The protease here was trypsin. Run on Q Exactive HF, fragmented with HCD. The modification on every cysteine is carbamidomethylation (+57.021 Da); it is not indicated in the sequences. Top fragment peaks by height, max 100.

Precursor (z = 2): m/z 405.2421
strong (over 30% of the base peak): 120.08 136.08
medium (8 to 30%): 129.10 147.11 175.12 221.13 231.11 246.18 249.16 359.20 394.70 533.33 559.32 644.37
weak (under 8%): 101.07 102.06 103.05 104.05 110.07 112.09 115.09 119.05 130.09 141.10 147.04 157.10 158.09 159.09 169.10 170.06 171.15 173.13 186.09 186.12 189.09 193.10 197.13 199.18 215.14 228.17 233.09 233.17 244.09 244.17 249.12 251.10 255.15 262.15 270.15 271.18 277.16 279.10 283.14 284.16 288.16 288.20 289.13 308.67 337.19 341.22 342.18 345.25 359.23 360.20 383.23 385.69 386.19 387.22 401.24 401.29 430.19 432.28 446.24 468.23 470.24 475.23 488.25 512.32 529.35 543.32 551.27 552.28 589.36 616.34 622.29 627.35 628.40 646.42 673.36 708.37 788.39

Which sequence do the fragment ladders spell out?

With a charge of 2+, the precursor at m/z 405.2421 amounts to 808.470 Da as a neutral molecule.

Start at 19.018 (water plus a proton) and follow the y series from the C-terminus:
y1 147.11: +128.09 = K
y2 246.18: +99.07 = V
y3 345.25: +99.07 = V
y4 432.28: +87.03 = S
y5 533.33: +101.05 = T
y6 646.42: +113.09 = L/I
Gap between the last y ion and the whole peptide (MH+): 163.06 = Y

The sequence assigned to this spectrum is YLTSVVK, and its computed mass is 808.469 Da. These steps cannot tell L from I.

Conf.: 99%
Assignments:
147.11 y1
246.18 y2
345.25 y3
432.28 y4
533.33 y5
646.42 y6
277.16 b2
129.10 y1-H2O
130.09 y1-NH3
228.17 y2-H2O
628.40 y6-H2O
249.16 a2
270.15 int(TSV-H2O)
288.16 int(TSV)
387.22 int(TSVV)
401.24 int(LTSV)
136.08 imm Y